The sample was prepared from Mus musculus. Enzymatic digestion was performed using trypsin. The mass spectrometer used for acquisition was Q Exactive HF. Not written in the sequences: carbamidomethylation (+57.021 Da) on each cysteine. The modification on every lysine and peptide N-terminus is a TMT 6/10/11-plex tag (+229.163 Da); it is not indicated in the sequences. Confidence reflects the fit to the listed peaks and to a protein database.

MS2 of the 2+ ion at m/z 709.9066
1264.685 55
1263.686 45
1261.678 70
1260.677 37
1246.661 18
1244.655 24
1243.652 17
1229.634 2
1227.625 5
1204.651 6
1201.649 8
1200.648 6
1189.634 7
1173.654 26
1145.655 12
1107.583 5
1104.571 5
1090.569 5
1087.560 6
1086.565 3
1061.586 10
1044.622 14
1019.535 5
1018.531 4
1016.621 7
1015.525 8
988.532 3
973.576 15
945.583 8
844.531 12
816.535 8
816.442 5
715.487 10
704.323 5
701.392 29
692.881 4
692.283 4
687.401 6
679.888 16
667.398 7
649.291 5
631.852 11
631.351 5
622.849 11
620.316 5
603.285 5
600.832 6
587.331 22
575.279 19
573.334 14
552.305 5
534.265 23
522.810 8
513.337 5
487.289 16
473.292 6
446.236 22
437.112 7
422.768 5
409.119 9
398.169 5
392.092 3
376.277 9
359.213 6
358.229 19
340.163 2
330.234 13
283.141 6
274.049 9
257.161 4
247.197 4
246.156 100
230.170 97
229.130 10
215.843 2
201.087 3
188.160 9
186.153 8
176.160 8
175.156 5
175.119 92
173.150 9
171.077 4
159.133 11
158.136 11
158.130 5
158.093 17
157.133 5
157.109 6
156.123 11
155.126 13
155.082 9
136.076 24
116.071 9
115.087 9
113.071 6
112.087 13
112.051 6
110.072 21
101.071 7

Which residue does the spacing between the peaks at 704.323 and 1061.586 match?
Measured gap 357.263 versus residue mass 357.258: a match to lysine (K) with a TMT 6/10/11-plex tag.

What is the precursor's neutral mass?
Applying (m/z − 1.00728) × 2 yields 1417.799 Da.

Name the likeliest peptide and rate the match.
1) QKEEAEAR [99%]

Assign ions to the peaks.
101.071 Q immonium, 112.087 R-17 immonium, 157.109 y1-18, 158.093 y1-17, 175.119 y1, 229.130 y2-17, 230.170 cleaved tag, 246.156 y2, 330.234 a1, 358.229 b1, 446.236 y4, 487.289 b4^2, 522.810 b5^2, 575.279 y5, 587.331 b6^2, 622.849 b7^2, 701.392 prec-17^2, 704.323 y6, 715.487 b2, 816.535 a3, 844.531 b3, 945.583 a4, 973.576 b4, 1061.586 y7, 1145.655 a6, 1173.654 b6

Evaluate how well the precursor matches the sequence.
Calculated m/z 709.9038 implies an error of +3.9 ppm.